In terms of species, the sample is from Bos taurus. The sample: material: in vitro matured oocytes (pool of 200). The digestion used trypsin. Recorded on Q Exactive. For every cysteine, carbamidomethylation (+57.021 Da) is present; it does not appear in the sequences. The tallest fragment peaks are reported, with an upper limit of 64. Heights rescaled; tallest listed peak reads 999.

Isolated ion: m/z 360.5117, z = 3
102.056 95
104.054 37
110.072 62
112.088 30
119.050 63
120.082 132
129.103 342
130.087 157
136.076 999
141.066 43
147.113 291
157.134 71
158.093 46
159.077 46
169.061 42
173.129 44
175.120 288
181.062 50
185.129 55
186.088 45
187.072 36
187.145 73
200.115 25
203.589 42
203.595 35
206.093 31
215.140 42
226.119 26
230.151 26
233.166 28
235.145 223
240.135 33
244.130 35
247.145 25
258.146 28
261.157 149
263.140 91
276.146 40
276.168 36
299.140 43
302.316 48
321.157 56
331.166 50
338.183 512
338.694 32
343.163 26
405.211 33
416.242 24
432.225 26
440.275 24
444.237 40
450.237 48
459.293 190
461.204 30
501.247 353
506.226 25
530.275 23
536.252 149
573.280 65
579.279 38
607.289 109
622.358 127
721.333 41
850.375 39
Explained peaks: y1 at 175.120, y2 at 338.183, y3 at 501.247, y5 at 721.333, y6 at 850.375, b2 at 230.151, b5 at 579.279, y1-17 at 158.093, y2-17 at 321.157, imm E at 102.056, imm R-17 at 112.088, imm Y at 136.076
First choice: TKEGYYYR
Probability correct: 0.99
Other contenders: none close
Mods: none; Elemental formula: C50H70N12O15; Theoretical neutral mass: 1078.5084 Da; Precursor mass error: +4.5 ppm; Backbone bonds with an ion: 5 of 7; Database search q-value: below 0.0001; From protein: Asparagine synthetase [glutamine-hydrolyzing] (ASNS, Q1LZA3); Species: Bos taurus; Measured neutral mass: 1078.513 Da